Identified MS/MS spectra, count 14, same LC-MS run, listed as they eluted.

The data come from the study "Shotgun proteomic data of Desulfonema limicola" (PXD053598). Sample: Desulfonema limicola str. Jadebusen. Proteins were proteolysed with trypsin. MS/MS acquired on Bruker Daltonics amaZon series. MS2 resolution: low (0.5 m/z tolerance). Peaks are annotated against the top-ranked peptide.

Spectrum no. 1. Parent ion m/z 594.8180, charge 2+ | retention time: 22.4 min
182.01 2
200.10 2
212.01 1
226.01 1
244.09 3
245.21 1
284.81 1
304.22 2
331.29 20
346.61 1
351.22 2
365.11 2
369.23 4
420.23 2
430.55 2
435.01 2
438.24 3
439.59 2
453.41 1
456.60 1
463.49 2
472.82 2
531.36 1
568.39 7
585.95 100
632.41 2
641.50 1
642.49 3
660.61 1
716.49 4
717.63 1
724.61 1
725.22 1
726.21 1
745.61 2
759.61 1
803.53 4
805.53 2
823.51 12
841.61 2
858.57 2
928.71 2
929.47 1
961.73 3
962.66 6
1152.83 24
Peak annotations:
y2 244.09
y3 331.29
y7 716.49
y8 803.53
y10 961.73
b9 858.57
y6-NH3 642.49
b4-NH3 369.23
b9-NH3 841.61
parent-H2O^2 585.95
y7+i 717.63
Best match: QVGTSGQTVSPK
ID confidence: confident

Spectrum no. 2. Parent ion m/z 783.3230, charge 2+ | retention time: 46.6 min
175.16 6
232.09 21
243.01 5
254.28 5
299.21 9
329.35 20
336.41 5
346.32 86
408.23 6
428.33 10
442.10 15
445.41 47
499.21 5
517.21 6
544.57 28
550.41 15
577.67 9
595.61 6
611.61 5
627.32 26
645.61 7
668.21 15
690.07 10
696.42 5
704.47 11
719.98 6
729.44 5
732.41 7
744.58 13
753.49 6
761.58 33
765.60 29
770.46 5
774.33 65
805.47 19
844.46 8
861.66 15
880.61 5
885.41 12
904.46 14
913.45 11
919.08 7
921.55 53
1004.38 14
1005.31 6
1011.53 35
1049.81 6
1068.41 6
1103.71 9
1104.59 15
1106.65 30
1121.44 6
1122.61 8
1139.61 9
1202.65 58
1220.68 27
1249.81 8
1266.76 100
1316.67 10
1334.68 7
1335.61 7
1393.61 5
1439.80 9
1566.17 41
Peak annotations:
y1 175.16
y3 346.32
y4 445.41
y5 544.57
y6 704.47
y7 761.58
y8 921.55
y9 1049.81
y10 1106.65
y11 1266.76
b6 645.61
b7 805.47
b10 1121.44
b11 1220.68
b12 1334.68
y3-NH3 329.35
y4-NH3 428.33
y7-NH3 744.58
y8-NH3 904.46
b5-H2O 499.21
b6-H2O 627.32
b8-H2O 844.46
b10-H2O 1103.71
b10-NH3 1104.59
b11-H2O 1202.65
b12-H2O 1316.67
parent-H2O^2 774.33
b12+i 1335.61
Best match: EGIC(+57.02)GQC(+57.02)GC(+57.02)VVNGR
ID confidence: confident

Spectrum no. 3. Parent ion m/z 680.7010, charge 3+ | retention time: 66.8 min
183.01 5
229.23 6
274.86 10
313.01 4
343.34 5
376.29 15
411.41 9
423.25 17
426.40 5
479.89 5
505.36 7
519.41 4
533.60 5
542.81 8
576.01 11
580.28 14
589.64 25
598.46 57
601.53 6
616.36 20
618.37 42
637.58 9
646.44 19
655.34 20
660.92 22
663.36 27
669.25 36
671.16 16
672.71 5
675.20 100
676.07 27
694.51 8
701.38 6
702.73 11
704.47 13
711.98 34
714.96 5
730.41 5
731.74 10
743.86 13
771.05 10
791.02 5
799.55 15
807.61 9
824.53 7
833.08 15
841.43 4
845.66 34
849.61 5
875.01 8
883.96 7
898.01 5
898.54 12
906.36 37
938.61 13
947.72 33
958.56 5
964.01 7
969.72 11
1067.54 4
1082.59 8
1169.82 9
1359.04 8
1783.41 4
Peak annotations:
y3 376.29
y5 618.37
y7 845.66
y7^2 423.25
y8 958.56
y8^2 479.89
y15^2 849.61
y16^2 906.36
y17^2 964.01
b2 229.23
b3 343.34
b6 616.36
b8 841.43
b10 1082.59
b11^2 598.46
b12^2 655.34
b13^2 711.98
b15^2 833.08
b17^2 947.72
b4-H2O 426.40
b12-H2O^2 646.44
b17-H2O^2 938.61
Best match: IDNTGDKPQLININQTQK
ID confidence: confident

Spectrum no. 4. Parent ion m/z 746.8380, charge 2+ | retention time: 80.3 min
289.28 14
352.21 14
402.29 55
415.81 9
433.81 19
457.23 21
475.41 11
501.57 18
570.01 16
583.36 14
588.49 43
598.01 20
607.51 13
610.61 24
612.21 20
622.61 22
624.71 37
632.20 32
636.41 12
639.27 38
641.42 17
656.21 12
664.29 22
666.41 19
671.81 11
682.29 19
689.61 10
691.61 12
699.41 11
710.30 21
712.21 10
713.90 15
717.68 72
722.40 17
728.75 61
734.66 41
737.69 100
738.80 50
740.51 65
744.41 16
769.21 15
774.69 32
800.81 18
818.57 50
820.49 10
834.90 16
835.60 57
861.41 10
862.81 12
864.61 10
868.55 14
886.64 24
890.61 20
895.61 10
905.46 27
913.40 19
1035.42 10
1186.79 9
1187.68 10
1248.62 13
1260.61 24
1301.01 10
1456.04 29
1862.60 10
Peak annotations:
y2 289.28
y3 402.29
y4 501.57
y5 588.49
y6 717.68
y7 818.57
y11 1248.62
y11^2 624.71
b8 905.46
y6-H2O 699.41
b4-H2O 457.23
parent-H2O^2 737.69
Best match: EDDDSLTESVINR
ID confidence: confident

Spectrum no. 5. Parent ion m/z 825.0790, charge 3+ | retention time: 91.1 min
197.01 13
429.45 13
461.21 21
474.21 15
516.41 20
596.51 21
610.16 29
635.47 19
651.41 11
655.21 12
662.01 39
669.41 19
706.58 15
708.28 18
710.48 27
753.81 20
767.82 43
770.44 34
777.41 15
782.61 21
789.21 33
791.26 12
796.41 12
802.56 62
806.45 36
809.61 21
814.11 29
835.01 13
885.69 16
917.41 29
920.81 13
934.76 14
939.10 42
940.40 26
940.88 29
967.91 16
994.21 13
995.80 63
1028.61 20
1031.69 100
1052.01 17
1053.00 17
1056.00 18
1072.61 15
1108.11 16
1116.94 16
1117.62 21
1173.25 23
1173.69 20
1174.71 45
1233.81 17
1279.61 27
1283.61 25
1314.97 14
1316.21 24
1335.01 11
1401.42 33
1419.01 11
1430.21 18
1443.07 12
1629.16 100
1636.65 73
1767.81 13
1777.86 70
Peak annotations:
y6 635.47
y7 706.58
y9 934.76
y10 1031.69
y13 1419.01
y14^2 767.82
y16 1777.86
y17^2 939.10
y18^2 995.80
y19^2 1052.01
y20^2 1116.94
y21^2 1173.25
y21^3 782.61
b13^2 770.44
b14^2 835.01
b15 1767.81
y12-H2O^2 651.41
y10^2 or y5-H2O 516.41
Best match: KIELLVEDDVC(+57.02)KPEVATNTATK
ID confidence: confident

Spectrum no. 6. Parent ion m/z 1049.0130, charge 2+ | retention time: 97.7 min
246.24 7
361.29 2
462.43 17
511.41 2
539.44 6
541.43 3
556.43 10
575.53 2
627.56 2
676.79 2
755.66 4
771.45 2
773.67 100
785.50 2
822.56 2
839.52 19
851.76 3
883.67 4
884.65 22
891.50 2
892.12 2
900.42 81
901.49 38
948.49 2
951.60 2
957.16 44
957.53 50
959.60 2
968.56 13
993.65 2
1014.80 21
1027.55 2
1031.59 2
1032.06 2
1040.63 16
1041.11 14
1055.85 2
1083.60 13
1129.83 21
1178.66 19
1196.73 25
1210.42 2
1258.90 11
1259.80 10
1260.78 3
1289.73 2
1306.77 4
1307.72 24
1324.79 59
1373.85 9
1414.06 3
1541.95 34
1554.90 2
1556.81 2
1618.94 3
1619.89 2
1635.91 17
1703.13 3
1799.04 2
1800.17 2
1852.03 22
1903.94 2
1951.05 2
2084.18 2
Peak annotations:
y2 246.24
y3 361.29
y4 462.43
y5 575.53
y7 773.67
y9 1014.80
y10 1129.83
y11 1258.90
y12 1373.85
y14 1541.95
y15^2 851.76
y16 1799.04
y16^2 900.42
y17^2 957.16
b5 556.43
b8 839.52
b9 968.56
b10 1083.60
b11 1196.73
b12 1324.79
b15 1635.91
b17 1852.03
b18 1951.05
y7-H2O 755.66
y8-H2O 883.67
y8-NH3 884.65
b5-NH3 539.44
b8-NH3 822.56
b9-NH3 951.60
b11-H2O 1178.66
b12-H2O 1306.77
b12-NH3 1307.72
b15-NH3 1618.94
y11+i 1259.80
b15-NH3+i 1619.89
y16+i 1800.17
Best match: LANPC(+57.02)PADEDIQPTITDVK
ID confidence: confident

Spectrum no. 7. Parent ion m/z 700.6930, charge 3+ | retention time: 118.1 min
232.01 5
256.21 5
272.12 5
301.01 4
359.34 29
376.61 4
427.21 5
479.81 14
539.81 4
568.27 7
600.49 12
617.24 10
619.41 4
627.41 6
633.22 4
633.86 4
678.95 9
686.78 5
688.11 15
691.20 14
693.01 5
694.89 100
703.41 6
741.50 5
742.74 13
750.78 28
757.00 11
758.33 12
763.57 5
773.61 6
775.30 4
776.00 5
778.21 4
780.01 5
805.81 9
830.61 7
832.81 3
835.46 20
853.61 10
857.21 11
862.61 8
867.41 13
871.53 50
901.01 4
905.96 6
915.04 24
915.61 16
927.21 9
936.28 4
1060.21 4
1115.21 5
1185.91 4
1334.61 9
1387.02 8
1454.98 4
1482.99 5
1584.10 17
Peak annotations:
y3 359.34
y6 600.49
y9 915.61
b7 758.33
b8 857.21
b14^2 750.78
b17^2 871.53
b18^2 915.04
b12-H2O^2 633.86
b17-H2O^2 862.61
b18-H2O^2 905.96
parent-H2O^3 694.89
Best match: YHGMAPTVSQIVSEGLASPR
ID confidence: fairly confident

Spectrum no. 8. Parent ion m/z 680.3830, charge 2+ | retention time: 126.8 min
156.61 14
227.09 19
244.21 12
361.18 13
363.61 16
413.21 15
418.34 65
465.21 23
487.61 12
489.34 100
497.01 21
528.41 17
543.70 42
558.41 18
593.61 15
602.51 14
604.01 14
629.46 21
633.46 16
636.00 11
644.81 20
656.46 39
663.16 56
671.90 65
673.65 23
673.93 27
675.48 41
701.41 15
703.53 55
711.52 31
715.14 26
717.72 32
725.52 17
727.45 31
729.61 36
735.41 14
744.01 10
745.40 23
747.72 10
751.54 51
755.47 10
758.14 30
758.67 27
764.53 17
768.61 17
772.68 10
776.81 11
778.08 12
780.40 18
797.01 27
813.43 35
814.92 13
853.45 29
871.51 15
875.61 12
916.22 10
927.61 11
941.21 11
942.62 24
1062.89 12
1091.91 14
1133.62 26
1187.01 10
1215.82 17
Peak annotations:
y3 361.18
y4 418.34
y5 489.34
y6 602.51
y7 703.53
y11 1133.62
b4 413.21
b8 871.51
b9 942.62
a6 629.46
Best match: LIADMLTIAGADR
ID confidence: confident

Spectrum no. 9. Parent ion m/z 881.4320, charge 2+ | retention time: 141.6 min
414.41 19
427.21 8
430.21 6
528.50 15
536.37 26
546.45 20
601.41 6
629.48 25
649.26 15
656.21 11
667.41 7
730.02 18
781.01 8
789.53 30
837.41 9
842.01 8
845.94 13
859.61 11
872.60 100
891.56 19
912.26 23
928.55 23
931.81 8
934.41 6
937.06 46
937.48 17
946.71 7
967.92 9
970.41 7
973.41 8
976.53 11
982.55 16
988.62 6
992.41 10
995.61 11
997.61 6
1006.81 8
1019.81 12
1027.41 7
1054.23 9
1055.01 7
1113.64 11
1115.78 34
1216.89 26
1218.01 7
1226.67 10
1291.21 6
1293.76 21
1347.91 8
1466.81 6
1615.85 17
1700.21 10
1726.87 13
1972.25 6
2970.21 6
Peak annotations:
y4 536.37
y9 1115.78
y10 1216.89
y11 1347.91
y13^2 789.53
y14^2 845.94
b5 546.45
b10 1113.64
b11 1226.67
b14 1615.85
y12-H2O^2 730.02
b5-H2O 528.50
b6-H2O 629.48
b9-H2O 982.55
b13-H2O 1466.81
y10+i 1218.01
Best match: ALTEMTPQQIIEEMK
ID confidence: confident

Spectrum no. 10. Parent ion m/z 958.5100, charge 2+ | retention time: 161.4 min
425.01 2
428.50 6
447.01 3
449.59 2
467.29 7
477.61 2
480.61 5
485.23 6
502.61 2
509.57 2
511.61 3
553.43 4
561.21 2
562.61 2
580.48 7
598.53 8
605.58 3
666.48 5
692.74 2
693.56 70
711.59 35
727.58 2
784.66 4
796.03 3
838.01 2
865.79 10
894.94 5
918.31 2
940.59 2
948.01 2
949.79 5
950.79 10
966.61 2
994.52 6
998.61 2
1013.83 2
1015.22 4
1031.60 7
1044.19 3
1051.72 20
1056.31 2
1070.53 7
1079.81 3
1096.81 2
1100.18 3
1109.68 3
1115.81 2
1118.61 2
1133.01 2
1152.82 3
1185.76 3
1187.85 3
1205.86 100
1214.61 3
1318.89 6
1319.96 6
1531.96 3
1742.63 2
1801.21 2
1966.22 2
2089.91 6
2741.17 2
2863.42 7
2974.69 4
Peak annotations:
y5 605.58
y8 994.52
y11 1205.86
y12 1318.89
b6 485.23
b7 598.53
b8 711.59
y11-H2O 1187.85
b6-H2O 467.29
b7-H2O 580.48
b8-H2O 693.56
b10 or y7 865.79
y9 or b12 1051.72
parent-H2O^2 949.79
y12+i 1319.96
Best match: AGGTVVLLPGGEIFTSLER
ID confidence: fairly confident

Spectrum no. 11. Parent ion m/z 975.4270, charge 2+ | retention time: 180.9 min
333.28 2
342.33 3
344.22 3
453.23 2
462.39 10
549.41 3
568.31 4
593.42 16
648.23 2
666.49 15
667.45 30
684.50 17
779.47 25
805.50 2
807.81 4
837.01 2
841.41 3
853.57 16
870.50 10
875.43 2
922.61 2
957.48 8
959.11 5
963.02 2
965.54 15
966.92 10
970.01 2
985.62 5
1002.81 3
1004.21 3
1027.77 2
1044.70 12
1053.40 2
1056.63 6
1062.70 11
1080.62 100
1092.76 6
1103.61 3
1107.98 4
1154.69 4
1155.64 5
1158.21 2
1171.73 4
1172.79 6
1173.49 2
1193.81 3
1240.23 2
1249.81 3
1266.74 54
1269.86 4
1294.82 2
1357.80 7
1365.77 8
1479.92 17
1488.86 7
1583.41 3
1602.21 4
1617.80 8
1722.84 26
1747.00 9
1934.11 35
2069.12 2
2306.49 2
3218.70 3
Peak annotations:
y3 333.28
y4 462.39
y5 593.42
y6 779.47
y7 965.54
y8 1080.62
y9 1266.74
y10 1365.77
y11 1479.92
b3 342.33
b6 684.50
b7 870.50
b8 985.62
b9 1171.73
b10 1357.80
b11 1488.86
b12 1617.80
b13 1747.00
y8-H2O 1062.70
y9-NH3 1249.81
b5-NH3 568.31
b6-H2O 666.49
b6-NH3 667.45
b7-NH3 853.57
b9-NH3 1154.69
parent-H2O^2 966.92
Best match: EVIENVWDWWMEEGK
ID confidence: confident

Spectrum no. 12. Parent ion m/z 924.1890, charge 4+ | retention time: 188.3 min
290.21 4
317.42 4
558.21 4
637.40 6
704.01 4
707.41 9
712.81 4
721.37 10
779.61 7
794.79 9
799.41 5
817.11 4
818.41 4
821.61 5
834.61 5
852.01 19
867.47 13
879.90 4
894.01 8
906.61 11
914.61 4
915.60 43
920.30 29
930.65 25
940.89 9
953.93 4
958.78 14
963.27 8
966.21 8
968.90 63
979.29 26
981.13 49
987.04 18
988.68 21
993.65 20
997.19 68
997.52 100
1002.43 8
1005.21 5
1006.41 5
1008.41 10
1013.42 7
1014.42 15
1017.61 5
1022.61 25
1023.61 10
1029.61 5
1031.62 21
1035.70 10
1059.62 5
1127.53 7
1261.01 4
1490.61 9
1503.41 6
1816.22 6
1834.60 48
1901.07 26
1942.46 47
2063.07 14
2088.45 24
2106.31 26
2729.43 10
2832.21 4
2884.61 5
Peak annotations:
y13^2 817.11
y14^2 867.47
y15 1834.60
y16^2 968.90
y17^2 997.19
y18 2106.31
y26^3 966.21
b15^2 721.37
b16^2 794.79
b18^2 879.90
b19^2 930.65
b20^2 981.13
b21^2 1031.62
b21-H2O^2 1022.61
Best match: GSGITNMHGSTGDIIFIGTTTPQLEEVFYELTHK
ID confidence: fairly confident

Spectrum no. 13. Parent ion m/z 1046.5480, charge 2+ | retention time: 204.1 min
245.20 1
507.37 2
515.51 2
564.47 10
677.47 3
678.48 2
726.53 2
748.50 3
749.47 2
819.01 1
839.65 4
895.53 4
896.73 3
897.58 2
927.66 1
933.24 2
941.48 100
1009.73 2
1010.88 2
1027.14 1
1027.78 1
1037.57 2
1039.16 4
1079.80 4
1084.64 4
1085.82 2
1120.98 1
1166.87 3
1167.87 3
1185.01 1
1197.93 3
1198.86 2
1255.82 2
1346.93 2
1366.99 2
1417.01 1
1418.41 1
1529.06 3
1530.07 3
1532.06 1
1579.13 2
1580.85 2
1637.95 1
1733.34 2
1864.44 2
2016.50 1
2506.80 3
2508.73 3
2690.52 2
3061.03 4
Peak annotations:
y4 507.37
y5 564.47
y6 677.47
y7 748.50
y8 895.53
y10 1079.80
y11 1166.87
b7 726.53
b8 839.65
b11 1084.64
b12 1197.93
b15 1529.06
parent-H2O^2 1037.57
b11+i 1085.82
b12+i 1198.86
Best match: IVPFGPDISSAIFALGFANR
ID confidence: confident

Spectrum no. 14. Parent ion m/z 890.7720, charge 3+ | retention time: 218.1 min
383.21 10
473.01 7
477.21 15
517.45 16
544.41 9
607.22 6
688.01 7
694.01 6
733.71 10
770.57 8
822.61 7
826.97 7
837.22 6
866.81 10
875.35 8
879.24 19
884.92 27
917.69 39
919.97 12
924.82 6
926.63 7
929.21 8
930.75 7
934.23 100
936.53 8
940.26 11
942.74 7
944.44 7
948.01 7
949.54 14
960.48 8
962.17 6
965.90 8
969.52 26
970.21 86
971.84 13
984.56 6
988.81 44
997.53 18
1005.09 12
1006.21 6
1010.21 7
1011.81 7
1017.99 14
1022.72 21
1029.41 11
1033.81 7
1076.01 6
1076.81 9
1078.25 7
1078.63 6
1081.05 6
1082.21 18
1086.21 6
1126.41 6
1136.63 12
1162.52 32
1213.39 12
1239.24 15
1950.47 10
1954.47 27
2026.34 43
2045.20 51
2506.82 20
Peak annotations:
y5 517.45
y7 733.71
y9 917.69
y10 988.81
y20^2 1022.72
y22^2 1136.63
b10 1011.81
b18^2 934.23
b19^2 969.52
b23^2 1162.52
b24^2 1213.39
y10-NH3 971.84
y17-H2O^2 879.24
y18-H2O^2 936.53
y19-NH3^2 965.90
b19-H2O^2 960.48
parent-H2O^3 884.92
Best match: EAVVIDPGDDADQILMALAESGLTVK
ID confidence: fairly confident